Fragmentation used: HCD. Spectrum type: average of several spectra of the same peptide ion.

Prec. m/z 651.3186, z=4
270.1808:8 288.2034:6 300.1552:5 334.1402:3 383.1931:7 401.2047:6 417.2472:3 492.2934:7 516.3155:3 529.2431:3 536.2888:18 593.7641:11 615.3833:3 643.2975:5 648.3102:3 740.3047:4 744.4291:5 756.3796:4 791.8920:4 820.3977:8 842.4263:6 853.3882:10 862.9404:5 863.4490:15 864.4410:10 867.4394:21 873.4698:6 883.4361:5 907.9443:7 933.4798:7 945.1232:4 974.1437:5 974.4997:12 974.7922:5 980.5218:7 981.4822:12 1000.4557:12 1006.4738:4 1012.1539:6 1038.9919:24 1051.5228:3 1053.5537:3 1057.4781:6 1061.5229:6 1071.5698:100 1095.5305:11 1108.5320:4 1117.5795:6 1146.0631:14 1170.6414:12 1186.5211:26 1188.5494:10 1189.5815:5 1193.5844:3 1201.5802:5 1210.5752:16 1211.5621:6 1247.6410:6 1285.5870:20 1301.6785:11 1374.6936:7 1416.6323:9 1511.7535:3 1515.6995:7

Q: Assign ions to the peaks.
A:
288.2034: y2 +IR
417.2472: y3 +E
516.3155: y4 +V
615.3833: y5 +V
744.4291: y6 +E
873.4698: y7 +E
1071.5698: y9 +PT
536.2888: y9^2
1170.6414: y10 +V
740.3047: b6
853.3882: b7 +L
1000.4557: b8 +F
1057.4781: b9 +G
529.2431: b9^2
1186.5211: b10 +E
593.7641: b10^2
1285.5870: b11 +V
643.2975: b11^2
1053.5537: y9-H2O
334.1402: int FGE

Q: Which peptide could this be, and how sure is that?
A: LHNMEDLFGEVM[Oxidation]VPTEEVVEIR [high, 99%]

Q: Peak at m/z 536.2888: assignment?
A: m/z 536.2888 = y9^2; the last 9 residues (PTEEVVEIR), charge 2+.

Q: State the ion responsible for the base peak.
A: m/z 1071.5698, ion y9, the last 9 residues (PTEEVVEIR), charge 1+.